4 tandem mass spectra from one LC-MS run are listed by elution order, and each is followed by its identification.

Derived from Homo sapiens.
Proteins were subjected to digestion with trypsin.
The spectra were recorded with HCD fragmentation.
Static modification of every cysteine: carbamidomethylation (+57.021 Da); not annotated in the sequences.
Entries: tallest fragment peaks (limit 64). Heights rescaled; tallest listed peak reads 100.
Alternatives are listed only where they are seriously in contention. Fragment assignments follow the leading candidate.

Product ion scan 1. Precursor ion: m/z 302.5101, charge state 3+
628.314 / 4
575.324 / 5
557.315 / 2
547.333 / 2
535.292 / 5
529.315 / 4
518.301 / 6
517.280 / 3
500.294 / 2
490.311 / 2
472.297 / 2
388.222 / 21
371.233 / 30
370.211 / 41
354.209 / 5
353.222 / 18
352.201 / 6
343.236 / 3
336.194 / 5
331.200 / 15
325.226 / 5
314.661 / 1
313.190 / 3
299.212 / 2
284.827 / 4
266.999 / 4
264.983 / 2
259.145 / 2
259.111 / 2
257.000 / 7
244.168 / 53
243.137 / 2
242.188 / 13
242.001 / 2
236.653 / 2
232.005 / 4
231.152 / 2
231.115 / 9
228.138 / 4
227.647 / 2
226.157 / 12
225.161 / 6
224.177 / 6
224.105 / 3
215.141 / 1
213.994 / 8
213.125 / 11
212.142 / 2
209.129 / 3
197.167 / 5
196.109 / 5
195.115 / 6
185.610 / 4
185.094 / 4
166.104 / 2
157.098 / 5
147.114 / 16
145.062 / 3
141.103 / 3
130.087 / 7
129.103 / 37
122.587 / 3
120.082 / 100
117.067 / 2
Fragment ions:
147.114: y1
244.168: y2
122.587: y2++
331.200: y3
166.104: y3++
388.222: y4
535.292: y5
242.188: b2
371.233: b3
518.301: b4
575.324: b5
129.103: y1-H2O
130.087: y1-NH3
226.157: y2-H2O
313.190: y3-H2O
157.098: y3-H2O++
370.211: y4-H2O
185.610: y4-H2O++
517.280: y5-H2O
259.145: y5-H2O++
224.177: b2-H2O
225.161: b2-NH3
353.222: b3-H2O
354.209: b3-NH3
500.294: b4-H2O
557.315: b5-H2O
343.236: a3
117.067: GS-CO internal
145.062: GS internal
185.094: SP internal
215.141: LE-CO internal
243.137: LE internal
120.082: imm. F
Interpretation: KLEFGSPK (0.99)

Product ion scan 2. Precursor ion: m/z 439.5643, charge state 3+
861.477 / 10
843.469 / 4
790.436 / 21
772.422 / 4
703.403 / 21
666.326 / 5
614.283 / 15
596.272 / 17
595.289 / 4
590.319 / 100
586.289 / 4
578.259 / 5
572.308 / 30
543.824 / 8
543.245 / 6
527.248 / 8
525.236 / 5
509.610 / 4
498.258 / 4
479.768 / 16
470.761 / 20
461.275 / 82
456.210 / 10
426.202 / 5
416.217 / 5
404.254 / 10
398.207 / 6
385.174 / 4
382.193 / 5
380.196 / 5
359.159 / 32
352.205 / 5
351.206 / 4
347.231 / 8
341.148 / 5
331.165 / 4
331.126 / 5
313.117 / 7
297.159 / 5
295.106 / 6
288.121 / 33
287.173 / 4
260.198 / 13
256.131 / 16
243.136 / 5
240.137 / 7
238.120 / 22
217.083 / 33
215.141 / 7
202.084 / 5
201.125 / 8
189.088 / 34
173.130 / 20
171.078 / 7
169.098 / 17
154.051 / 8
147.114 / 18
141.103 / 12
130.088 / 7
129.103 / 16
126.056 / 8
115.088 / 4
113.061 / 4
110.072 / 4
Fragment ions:
147.114: y1
260.198: y2
347.231: y3
404.254: y4
461.275: y5
590.319: y6
703.403: y7
352.205: y7++
790.436: y8
861.477: y9
479.768: y10++
217.083: b2
288.121: b3
359.159: b4
456.210: b5
527.248: b6
614.283: b7
129.103: y1-H2O
130.088: y1-NH3
572.308: y6-H2O
772.422: y8-H2O
843.469: y9-H2O
470.761: y10-H2O++
341.148: b4-H2O
596.272: b7-H2O
189.088: a2
331.165: a4
586.289: a7
141.103: AP-CO internal
169.098: AP internal
173.130: SL-CO internal
201.125: SL internal
202.084: GGS internal
215.141: LE-CO internal
238.120: PAS-H2O internal
240.137: AAP internal
243.136: LE internal
256.131: PAS internal
331.126: EGGS internal
498.258: PASLE internal
Interpretation: SEAAPASLEGGSLK (0.99)

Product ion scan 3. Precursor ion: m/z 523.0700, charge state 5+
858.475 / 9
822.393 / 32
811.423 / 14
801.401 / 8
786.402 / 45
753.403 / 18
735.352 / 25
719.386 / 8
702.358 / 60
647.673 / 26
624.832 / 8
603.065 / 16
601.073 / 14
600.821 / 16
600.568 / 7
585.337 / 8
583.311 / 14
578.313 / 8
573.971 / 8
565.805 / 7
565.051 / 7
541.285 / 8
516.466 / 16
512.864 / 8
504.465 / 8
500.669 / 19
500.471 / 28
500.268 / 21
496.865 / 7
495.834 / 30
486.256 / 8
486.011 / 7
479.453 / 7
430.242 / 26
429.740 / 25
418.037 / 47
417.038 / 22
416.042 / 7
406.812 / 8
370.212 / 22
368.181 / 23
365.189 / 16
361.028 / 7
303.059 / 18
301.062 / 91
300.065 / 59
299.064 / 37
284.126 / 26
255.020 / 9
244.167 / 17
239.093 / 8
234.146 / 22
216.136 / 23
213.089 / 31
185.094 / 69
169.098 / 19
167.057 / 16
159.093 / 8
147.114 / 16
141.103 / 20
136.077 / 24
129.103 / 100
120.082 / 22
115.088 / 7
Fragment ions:
147.114: y1
234.146: y2
365.189: y3
735.352: y6
368.181: y6++
822.393: y7
702.358: y12++
786.402: y14++
647.673: y18+++
719.386: y20+++
213.089: b2
284.126: b3
129.103: y1-H2O
216.136: y2-H2O
185.094: a2
370.212: KPSG internal
159.093: imm. W
Interpretation: DPAATSKPSGKPAPENLKSPSWMSK (0.90)

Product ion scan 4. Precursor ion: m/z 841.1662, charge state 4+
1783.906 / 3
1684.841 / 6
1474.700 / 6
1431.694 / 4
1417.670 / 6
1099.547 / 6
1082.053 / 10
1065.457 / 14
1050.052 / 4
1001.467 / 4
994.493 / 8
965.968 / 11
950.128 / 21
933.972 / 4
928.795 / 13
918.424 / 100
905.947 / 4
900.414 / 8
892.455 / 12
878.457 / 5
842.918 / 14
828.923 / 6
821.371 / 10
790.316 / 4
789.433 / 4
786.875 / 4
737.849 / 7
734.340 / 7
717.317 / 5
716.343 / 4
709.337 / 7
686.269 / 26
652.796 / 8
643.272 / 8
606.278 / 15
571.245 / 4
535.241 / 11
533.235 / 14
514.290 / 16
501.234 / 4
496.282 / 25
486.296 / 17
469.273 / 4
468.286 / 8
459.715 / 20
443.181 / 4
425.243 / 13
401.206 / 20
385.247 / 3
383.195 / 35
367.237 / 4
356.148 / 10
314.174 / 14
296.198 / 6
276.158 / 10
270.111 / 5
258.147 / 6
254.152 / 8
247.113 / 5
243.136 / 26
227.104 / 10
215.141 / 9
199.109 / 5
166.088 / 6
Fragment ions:
276.158: y2
535.241: y5
606.278: y6
734.340: y7
821.371: y8
918.424: y9
459.715: y9++
1065.457: y10
533.235: y10++
1431.694: y14
716.343: y14++
905.947: y17++
1082.053: y21++
950.128: y27+++
243.136: b2
314.174: b3
401.206: b4
514.290: b5
994.493: b19++
258.147: y2-H2O
717.317: y7-NH3
900.414: y9-H2O
1001.467: y10-CH4SO
501.234: y10-CH4SO++
1050.052: y21-CH4SO++
383.195: b4-H2O
496.282: b5-H2O
215.141: a2
486.296: a5
199.109: PE-CO internal
227.104: PE internal
247.113: VM[Oxidation] internal
356.148: PEE internal
367.237: GPLV internal
443.181: PEES internal
571.245: PEESQ internal
686.269: PEESQD internal
Interpretation: LEASIPEESQDPAALHELGPLVM[Oxidation]PSQAGSDEK (0.99)